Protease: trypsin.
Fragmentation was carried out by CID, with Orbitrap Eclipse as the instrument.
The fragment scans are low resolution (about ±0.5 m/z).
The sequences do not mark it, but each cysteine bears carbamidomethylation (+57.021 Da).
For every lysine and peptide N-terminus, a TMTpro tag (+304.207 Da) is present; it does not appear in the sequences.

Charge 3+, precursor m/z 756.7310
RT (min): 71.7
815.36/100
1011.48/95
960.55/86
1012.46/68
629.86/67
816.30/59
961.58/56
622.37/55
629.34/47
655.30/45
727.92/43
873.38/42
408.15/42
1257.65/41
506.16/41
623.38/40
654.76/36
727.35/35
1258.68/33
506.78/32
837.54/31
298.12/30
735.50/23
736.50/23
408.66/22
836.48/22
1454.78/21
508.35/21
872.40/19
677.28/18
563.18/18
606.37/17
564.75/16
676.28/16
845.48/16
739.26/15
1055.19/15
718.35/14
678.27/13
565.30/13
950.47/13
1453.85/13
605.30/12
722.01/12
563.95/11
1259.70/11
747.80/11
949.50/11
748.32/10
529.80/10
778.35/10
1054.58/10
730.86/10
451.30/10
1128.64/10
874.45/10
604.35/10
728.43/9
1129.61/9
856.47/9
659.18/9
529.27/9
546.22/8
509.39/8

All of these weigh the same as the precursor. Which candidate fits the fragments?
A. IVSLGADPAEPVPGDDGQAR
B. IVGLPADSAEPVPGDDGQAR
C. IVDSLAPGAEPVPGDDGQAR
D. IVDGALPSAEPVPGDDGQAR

(A)
b and y ions matched to peaks: 15 for A, 10 for B, 10 for C and 11 for D.

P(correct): 99%
Fragment matches: y8^2 408.15; y10^2 506.16; y5-NH3 or b8^2 529.27; y5 546.22; b3 604.35; y12^2 606.37; b10^2 629.34; y13^2 655.30; y7 718.35; b12^2 727.35; y15^2 747.80; y8 815.36; y8 iso1 816.30; b6 845.48; b7 960.55; b7 iso1 961.58; y10 1011.48; y10 iso1 1012.46; b9 1128.64; b10 1257.65; b10 iso1 1258.68; b12 1453.85